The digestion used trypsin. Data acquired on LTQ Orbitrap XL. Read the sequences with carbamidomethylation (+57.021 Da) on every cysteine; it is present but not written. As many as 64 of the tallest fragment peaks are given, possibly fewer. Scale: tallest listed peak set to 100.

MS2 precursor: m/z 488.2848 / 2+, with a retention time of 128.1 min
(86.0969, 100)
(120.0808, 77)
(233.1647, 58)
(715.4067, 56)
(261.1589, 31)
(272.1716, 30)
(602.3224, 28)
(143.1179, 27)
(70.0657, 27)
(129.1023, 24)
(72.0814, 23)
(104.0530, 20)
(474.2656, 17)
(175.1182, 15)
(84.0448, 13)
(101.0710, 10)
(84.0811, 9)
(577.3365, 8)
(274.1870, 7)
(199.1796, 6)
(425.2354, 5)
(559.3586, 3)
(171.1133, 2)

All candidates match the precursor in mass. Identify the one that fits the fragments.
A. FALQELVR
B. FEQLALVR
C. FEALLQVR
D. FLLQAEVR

The answer is D, FLLQAEVR.

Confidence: near certain, 99%
Annotated peaks:
mz,ion
175.1182,y1
274.1870,y2
474.2656,y4
602.3224,y5
715.4067,y6
261.1589,b2
233.1647,a2
72.0814,V immonium
84.0448,E-H2O immonium
86.0969,L/I immonium
101.0710,Q immonium
120.0808,F immonium